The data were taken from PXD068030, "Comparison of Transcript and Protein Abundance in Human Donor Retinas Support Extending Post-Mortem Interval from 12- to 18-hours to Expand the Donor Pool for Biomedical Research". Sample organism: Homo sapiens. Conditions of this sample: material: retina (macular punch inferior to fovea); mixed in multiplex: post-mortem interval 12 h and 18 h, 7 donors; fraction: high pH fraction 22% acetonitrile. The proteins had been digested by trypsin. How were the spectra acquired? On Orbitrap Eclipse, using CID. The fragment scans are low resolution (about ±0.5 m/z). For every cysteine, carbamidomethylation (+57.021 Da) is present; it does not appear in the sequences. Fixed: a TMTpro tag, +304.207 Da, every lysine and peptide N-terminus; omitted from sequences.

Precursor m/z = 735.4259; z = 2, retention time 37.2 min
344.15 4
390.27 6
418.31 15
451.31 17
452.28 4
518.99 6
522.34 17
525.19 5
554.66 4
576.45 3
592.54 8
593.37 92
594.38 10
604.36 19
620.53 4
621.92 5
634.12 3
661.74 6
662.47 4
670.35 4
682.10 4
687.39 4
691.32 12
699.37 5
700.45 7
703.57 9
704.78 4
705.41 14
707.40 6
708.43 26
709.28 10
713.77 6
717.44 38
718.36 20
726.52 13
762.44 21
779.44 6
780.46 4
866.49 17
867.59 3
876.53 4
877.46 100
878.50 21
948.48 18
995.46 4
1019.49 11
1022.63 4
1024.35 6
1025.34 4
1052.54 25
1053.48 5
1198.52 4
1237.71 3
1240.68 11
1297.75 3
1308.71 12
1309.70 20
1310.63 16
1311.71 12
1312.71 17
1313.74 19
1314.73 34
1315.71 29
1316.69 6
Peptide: LGESAN(+0.98)AAK
P(correct): 0.99
Modified residues: deamidation on N6 | Monoisotopic mass: 1468.8383 Da | Backbone bonds with an ion: 8 of 8 | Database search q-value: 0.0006 | Source protein: Sideroflexin-1 (SFXN1, Q9H9B4) | Position in protein: 215-223 | Taxon: Homo sapiens | Measured neutral mass: 1468.837 Da
What each peak is: 877.46 [b6]; 593.37 [y3]; 708.43 [y4]; 1052.54 [y8]; 878.50 [b6 13C]; 762.44 [b5]; 604.36 [b3]; 948.48 [b7]; 522.34 [y2]; 866.49 [y6]; 451.31 [y1]; 418.31 [b1]; 726.52 [precursor-H2O 2+]; 691.32 [b4]; 1019.49 [b8]; 594.38 [y3 13C]; 709.28 [y4 13C]; 779.44 [y5]; 1053.48 [y8 13C]; 995.46 [y7]; 452.28 [y1 13C]; 867.59 [y6 13C]